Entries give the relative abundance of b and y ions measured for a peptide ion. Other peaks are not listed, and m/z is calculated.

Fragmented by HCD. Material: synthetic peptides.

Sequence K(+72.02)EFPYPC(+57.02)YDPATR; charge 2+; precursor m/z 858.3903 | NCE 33
175.119; 9 [y1]
276.167; 2 [y2]
330.166; 42 [b2]
347.204; 1 [y3]
444.257; 100 [y4]
477.234; 43 [b3]
559.283; 4 [y5]
574.287; 2 [b4]
722.347; 4 [y6]
737.350; 2 [b5]
1515.657; 2 [y12]

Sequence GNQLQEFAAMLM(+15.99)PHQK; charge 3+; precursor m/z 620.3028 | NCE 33
147.113; 25 [y1]
172.072; 27 [b2]
255.145; 4 [y4++]
275.171; 19 [y2]
300.130; 42 [b3]
328.663; 4 [y5++]
412.230; 25 [y3]
413.214; 5 [b4]
450.725; 9 [y7++]
486.244; 12 [y8++]
509.283; 100 [y4]
521.762; 7 [y9++]
595.296; 9 [y10++]
656.318; 29 [y5]
723.847; 4 [y12++]
769.403; 39 [y6]
900.443; 46 [y7]
901.440; 12 [y15++]
971.480; 47 [y8]
1042.517; 33 [y9]
1189.586; 18 [y10]
1318.628; 12 [y11]

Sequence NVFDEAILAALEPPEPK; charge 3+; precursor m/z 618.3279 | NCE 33
147.113; 14 [y1]
214.119; 17 [b2]
244.166; 20 [y2]
284.160; 4 [y5++]
361.187; 3 [b3]
470.261; 9 [y4]
567.314; 100 [y5]
605.257; 3 [b5]
676.294; 15 [b6]
696.356; 12 [y6]
789.378; 16 [b7]
809.440; 15 [y7]
880.477; 18 [y8]
902.462; 7 [b8]
951.515; 19 [y9]
973.499; 3 [b9]
1064.599; 9 [y10]